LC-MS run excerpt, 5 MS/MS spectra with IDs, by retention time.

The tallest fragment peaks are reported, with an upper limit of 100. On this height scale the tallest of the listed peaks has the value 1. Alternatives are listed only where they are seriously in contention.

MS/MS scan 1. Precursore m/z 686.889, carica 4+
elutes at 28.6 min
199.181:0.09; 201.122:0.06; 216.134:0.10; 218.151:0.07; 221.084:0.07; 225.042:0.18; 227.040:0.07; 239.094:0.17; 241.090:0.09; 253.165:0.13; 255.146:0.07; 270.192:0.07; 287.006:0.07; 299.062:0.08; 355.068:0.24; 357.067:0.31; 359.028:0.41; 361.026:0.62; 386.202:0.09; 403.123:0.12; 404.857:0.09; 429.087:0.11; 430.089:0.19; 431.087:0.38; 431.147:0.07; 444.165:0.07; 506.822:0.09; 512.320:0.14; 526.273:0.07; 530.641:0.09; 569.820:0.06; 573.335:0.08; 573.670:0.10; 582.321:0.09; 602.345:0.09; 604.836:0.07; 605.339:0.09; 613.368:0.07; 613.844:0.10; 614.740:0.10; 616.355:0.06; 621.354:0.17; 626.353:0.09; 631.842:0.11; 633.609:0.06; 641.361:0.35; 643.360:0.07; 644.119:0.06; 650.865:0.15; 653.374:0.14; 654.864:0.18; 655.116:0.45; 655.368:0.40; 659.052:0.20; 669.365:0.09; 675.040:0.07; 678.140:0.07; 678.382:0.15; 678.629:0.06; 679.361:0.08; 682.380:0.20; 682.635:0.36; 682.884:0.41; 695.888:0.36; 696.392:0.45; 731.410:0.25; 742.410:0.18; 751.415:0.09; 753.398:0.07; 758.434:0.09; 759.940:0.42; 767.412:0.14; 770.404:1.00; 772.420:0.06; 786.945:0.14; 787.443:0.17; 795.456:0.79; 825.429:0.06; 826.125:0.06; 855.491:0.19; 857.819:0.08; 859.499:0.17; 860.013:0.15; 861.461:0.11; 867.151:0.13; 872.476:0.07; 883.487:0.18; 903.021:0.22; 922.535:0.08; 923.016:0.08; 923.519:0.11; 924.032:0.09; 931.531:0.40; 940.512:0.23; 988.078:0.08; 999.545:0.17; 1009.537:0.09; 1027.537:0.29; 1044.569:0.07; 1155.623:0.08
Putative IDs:
* LRIEEELGSKAKFAGRNFRNPLAK - 99%
Matched peaks:
218.15	y2 +AK
695.89	y12^2
759.94	y13^2 +K
795.46	y14^2 +A
530.64	y14^3
859.50	y15^2 +K
573.34	y15^3
903.02	y16^2 +S
602.35	y16^3
931.53	y17^2 +G
621.35	y17^3
988.08	y18^2 +L
659.05	y18^3
270.19	b2 +LR
512.32	b4 +IE
641.36	b5 +E
770.40	b6 +E
883.49	b7 +L
940.51	b8 +G
1027.54	b9 +S
1155.62	b10 +K
613.84	b11^2 +A
751.42	b13^2 +KF
786.95	b14^2 +A
201.12	y2-NH3
922.54	y17-H2O^2
923.02	y17-NH3^2
253.17	b2-NH3
1009.54	b9-H2O
569.82	b10-NH3^2
604.84	b11-H2O^2
605.34	b11-NH3^2
669.37	b12-NH3^2
742.41	b13-H2O^2
613.37	a5
855.49	a7
999.55	a9
682.38	precursor-H2O^4
682.64	precursor-NH3^4
216.13	int SK
573.67	y15^3 13C
682.88	precursor-NH3^4 13C
696.39	y12^2 13C
787.44	b14^2 13C
923.52	y17-NH3^2 13C

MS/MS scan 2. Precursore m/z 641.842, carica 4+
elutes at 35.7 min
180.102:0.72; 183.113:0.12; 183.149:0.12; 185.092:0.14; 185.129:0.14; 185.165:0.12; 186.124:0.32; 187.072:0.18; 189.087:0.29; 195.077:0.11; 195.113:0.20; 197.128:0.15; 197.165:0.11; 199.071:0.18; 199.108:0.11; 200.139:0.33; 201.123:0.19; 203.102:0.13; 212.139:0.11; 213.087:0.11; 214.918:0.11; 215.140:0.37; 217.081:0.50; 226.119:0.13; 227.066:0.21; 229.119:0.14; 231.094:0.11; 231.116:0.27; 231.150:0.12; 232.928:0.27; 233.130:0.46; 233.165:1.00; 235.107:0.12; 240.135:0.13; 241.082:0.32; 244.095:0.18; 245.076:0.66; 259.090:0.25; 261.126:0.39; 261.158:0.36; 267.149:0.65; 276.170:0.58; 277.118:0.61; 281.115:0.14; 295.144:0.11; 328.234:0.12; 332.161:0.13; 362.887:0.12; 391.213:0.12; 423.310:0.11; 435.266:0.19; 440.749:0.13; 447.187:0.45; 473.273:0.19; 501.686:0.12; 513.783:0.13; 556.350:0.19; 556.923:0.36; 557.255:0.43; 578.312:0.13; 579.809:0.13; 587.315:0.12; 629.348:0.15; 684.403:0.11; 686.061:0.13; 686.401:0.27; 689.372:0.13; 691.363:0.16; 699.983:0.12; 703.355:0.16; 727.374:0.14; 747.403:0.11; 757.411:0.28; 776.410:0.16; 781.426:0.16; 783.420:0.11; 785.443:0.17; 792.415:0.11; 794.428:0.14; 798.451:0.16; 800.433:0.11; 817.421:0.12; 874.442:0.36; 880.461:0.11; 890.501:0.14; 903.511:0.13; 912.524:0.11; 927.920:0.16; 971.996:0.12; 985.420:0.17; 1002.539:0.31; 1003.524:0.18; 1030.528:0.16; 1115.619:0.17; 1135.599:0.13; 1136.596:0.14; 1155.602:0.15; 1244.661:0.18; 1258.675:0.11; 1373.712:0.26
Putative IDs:
* KAKIDQNVEELKGRLTPYADEF - 90%
Matched peaks:
200.14	b2 +KA
328.23	b3 +K
556.35	b5 +ID
684.40	b6 +Q
798.45	b7 +N
513.78	b9^2 +VE
1155.60	b10 +E
578.31	b10^2
912.52	b16^2
1135.60	b20^2
757.41	b20^3
800.43	b21^3 +E
277.12	y2-H2O
183.11	b2-NH3
423.31	b4-H2O
781.43	b7-NH3
391.21	b7-NH3^2
440.75	b8-NH3^2
903.51	b16-H2O^2

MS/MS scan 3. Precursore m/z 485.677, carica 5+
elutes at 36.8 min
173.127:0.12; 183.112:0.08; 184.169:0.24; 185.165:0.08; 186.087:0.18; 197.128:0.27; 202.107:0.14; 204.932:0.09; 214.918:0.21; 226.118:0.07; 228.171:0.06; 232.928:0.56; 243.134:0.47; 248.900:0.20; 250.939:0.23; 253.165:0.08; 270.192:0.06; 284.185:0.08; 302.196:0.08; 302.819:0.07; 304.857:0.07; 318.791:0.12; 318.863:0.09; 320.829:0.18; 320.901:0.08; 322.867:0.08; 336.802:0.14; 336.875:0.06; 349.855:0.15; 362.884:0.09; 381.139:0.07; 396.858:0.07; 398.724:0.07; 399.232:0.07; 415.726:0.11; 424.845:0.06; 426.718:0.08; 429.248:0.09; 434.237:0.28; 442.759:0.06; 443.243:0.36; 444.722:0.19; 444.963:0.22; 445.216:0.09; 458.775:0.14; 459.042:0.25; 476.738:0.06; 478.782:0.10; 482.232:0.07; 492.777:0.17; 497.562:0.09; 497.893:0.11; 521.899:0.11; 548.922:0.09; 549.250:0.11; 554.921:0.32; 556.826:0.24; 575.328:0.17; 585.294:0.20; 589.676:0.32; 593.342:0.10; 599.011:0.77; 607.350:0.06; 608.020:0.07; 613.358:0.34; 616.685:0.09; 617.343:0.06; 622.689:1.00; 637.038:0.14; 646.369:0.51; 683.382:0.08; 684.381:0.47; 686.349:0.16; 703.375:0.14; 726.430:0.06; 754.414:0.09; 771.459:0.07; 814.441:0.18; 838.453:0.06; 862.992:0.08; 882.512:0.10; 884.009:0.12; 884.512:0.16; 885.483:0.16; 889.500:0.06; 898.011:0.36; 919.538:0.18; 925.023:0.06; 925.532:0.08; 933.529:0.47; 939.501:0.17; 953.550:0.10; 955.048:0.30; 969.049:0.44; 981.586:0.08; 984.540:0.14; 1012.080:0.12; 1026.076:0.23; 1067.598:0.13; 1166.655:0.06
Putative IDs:
* LREGETKAVKTVRTPGAAANLEL - 99%
Matched peaks:
270.19	b2 +LR
399.23	b3 +E
585.29	b5 +GE
686.35	b6 +T
814.44	b7 +K
885.48	b8 +A
443.24	b8^2
984.54	b9 +V
492.78	b9^2
556.83	b10^2 +K
607.35	b11^2 +T
575.33	b16^3
898.01	b17^2 +A
599.01	b17^3
933.53	b18^2 +A
622.69	b18^3
969.05	b19^2 +A
646.37	b19^3
1026.08	b20^2 +N
684.38	b20^3
243.13	y2-H2O
253.17	b2-NH3
398.72	b7-H2O^2
434.24	b8-H2O^2
889.50	b17-NH3^2
925.02	b18-NH3^2
186.09	int AN
226.12	int PGA
228.17	int VK
482.23	int PGAAAN
925.53	b18-NH3^2 13C

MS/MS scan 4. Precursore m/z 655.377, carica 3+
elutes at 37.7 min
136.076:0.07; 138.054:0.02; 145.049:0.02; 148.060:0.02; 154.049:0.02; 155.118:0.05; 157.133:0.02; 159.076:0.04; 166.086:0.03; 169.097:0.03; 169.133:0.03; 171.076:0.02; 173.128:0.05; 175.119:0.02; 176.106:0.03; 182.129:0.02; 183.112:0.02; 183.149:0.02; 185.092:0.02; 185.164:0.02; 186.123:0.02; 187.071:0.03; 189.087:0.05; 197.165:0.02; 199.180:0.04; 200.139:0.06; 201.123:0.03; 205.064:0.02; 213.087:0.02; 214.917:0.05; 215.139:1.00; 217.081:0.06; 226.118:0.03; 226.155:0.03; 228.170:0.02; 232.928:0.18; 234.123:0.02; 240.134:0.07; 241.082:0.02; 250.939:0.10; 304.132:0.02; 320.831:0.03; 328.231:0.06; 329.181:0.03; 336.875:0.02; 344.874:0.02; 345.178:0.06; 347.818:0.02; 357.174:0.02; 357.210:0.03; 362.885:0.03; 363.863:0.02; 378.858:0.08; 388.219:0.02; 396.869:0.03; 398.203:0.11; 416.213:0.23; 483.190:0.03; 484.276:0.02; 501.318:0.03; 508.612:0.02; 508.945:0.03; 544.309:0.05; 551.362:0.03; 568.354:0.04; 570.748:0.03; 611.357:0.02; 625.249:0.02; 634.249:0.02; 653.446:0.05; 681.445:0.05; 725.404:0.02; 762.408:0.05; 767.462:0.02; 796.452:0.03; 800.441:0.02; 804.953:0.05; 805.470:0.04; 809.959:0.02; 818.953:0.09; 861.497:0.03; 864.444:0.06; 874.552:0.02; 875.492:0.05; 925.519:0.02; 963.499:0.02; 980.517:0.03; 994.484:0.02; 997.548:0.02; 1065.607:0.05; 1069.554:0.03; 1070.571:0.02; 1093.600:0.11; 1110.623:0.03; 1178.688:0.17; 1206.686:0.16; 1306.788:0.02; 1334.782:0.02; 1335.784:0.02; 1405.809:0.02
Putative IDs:
* SEKAKPALEDLRQGLLPV - 90%
Matched peaks:
215.14	y2 +PV
217.08	b2 +SE
345.18	b3 +K
416.21	b4 +A
544.31	b5 +K
1069.55	b10
762.41	b14^2
818.95	b15^2 +L
875.49	b16^2 +L
398.20	b4-H2O
189.09	a2
388.22	a4
328.23	int KAK
329.18	int EKA

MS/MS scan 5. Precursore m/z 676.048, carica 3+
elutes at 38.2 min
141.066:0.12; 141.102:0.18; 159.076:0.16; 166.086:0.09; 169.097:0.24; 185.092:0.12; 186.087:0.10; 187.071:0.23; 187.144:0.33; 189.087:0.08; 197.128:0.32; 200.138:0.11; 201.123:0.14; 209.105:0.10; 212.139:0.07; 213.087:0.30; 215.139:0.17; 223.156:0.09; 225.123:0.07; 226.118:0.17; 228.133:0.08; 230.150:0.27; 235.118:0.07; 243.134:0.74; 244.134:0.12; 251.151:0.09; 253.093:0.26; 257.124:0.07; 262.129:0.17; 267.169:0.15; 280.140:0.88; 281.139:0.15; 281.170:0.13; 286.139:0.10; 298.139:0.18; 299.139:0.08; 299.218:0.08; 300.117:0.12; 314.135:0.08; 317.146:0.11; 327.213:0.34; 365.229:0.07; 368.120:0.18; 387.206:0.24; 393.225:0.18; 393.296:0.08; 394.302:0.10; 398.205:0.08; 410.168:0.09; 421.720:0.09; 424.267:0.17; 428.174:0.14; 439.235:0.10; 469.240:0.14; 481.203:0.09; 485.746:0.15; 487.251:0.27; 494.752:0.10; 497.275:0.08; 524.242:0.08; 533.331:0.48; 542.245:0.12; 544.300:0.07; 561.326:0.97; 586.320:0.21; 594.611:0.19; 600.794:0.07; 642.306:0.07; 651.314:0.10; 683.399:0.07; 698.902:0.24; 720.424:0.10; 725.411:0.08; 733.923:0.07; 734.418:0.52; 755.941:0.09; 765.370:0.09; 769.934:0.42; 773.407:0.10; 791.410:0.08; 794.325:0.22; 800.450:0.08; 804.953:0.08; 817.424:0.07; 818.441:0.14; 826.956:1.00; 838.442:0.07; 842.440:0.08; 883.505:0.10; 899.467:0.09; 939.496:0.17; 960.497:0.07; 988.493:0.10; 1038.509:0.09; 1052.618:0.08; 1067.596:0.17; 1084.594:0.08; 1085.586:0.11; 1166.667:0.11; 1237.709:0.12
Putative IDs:
* GETKAVKTVRTPGAAANLEL - 90%
Matched peaks:
187.07	b2 +GE
487.25	b5 +TKA
586.32	b6 +V
698.90	b14^2
734.42	b15^2 +A
769.93	b16^2 +A
826.96	b17^2 +N
883.51	b18^2 +L
243.13	y2-H2O
398.21	b4-H2O
469.24	b5-H2O
1052.62	b10-H2O
725.41	b15-H2O^2
818.44	b17-NH3^2
159.08	a2
226.12	int PGA
257.12	int AAN

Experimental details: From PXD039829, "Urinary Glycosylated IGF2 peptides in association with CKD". Organism: Homo sapiens. Urine diluted with urea/NH4OH/SDS, 20 kDa ultrafiltration, PD-10 desalting, lyophilised, reconstituted in water; CE-MS/MS on Orbitrap Velos, positive mode, HCD top 20. Conditions of this sample: material: urine; method: CE-MS/MS, Orbitrap Velos, positive mode, HCD. Enzyme field: none; sample not digested.